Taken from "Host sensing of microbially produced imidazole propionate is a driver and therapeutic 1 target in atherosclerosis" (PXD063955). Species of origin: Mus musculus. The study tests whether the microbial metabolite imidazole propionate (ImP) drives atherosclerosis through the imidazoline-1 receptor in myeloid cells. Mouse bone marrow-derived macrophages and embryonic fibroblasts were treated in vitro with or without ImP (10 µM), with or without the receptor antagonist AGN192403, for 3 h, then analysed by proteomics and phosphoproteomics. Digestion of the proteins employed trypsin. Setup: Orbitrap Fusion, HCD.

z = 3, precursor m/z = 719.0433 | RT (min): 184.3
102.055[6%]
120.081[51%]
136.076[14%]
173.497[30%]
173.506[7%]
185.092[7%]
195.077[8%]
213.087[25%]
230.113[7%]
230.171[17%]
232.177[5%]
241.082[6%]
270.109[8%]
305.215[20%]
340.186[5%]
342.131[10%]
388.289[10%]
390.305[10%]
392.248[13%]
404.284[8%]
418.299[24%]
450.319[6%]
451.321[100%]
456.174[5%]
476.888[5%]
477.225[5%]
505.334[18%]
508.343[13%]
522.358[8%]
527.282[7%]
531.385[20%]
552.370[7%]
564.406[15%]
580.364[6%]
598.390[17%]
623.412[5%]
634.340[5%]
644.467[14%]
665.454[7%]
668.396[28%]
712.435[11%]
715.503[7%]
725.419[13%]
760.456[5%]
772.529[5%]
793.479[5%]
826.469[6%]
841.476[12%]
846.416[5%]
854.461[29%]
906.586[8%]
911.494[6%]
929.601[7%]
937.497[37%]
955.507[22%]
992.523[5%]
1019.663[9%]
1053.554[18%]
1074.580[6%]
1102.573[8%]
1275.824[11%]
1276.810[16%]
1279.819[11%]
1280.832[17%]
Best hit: [+304.2071]-SIYGETFPDENFK[+304.2071]
Probability correct: 0.99
Modified residues: a TMTpro tag on the N-terminus and a TMTpro tag on K13 | Monoisotopic mass: 2154.1130 Da | Precursor mass error: -2.3 ppm | Share of listed intensity explained: 56% | Protein: Peptidyl-prolyl cis-trans isomerase C (Ppic, P30412) | Position in protein: 111-123 | Taxon: Mus musculus | Observed mass: 2154.108 Da | Termini: one end was not made by the enzyme | Residues the ladder does not order: P8-D9
Peak labels:
102.055[6%] imm E
120.081[51%] imm F
136.076[14%] imm Y
173.497[30%] ?
173.506[7%] ?
185.092[7%] internal PD-CO
195.077[8%] ?
213.087[25%] internal PD
230.113[7%] ?
230.171[17%] ?
232.177[5%] ?
241.082[6%] ?
270.109[8%] ?
305.215[20%] whole tag
340.186[5%] ?
342.131[10%] internal PDE
388.289[10%] ?
390.305[10%] ?
392.248[13%] b1
404.284[8%] ?
418.299[24%] ?
450.319[6%] ?
451.321[100%] y1
456.174[5%] internal PDEN
476.888[5%] ?
477.225[5%] ?
505.334[18%] b2
508.343[13%] ?
522.358[8%] ?
527.282[7%] y6++
531.385[20%] ?
552.370[7%] ?
564.406[15%] ?
580.364[6%] ?
598.390[17%] y2
623.412[5%] ?
634.340[5%] ?
644.467[14%] ?
665.454[7%] ?
668.396[28%] b3
712.435[11%] y3
715.503[7%] ?
725.419[13%] b4
760.456[5%] ?
772.529[5%] ?
793.479[5%] ?
826.469[6%] a5
841.476[12%] y4
846.416[5%] ?
854.461[29%] b5
906.586[8%] ?
911.494[6%] ?
929.601[7%] ?
937.497[37%] b6-H2O
955.507[22%] b6
992.523[5%] ?
1019.663[9%] ?
1053.554[18%] y6
1074.580[6%] a7
1102.573[8%] b7
1275.824[11%] ?
1276.810[16%] ?
1279.819[11%] ?
1280.832[17%] ?